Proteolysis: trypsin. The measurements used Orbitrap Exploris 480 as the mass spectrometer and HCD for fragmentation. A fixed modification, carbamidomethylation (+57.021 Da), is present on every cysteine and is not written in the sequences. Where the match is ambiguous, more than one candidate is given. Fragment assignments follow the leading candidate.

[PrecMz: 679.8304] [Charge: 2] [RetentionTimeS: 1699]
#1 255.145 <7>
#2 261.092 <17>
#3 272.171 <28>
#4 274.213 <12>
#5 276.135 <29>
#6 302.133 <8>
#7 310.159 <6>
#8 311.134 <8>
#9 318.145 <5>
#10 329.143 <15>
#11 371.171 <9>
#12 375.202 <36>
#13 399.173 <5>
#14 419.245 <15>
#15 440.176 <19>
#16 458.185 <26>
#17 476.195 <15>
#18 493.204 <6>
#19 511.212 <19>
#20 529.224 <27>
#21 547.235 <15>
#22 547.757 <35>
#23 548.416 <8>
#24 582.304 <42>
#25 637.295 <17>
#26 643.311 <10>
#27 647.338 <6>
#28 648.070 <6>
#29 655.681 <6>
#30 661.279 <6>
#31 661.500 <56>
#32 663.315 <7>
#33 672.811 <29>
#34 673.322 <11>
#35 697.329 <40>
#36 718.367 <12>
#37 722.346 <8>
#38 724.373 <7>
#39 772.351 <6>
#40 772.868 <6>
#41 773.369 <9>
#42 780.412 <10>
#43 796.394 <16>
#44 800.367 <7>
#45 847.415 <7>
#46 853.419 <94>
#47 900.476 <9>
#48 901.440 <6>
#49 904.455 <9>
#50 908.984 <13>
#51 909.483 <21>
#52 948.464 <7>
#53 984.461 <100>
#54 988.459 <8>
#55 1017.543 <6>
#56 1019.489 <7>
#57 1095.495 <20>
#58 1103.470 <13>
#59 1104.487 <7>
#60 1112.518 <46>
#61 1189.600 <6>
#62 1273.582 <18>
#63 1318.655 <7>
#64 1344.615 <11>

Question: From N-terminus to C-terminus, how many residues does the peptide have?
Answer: The peptide has 11 residues.

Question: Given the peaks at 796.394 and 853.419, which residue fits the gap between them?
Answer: Subtraction gives 57.025, which matches the residue mass of glycine (G) (57.021).

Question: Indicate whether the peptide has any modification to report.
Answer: No, none.

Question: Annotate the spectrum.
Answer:
272.171	y2 +PR
582.304	y4 +YF
697.329	y5 +D
796.394	y6 +V
853.419	y7 +G
984.461	y8 +M
1112.518	y9 +Q
375.202	b3 +VFQ
255.145	y2-NH3
1095.495	y9-NH3
547.757	y9-H2O^2
276.135	internal-FQ

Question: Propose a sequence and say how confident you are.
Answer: VFQMGVDYFPR 99%

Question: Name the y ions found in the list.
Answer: y2, y4, y5, y6, y7, y8 and y9.

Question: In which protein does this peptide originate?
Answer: Glycosyl transferase family 2 (BHS09_26975, A0AAE6G449), residues 196 to 206 (not unique: other genes encoding it, 1).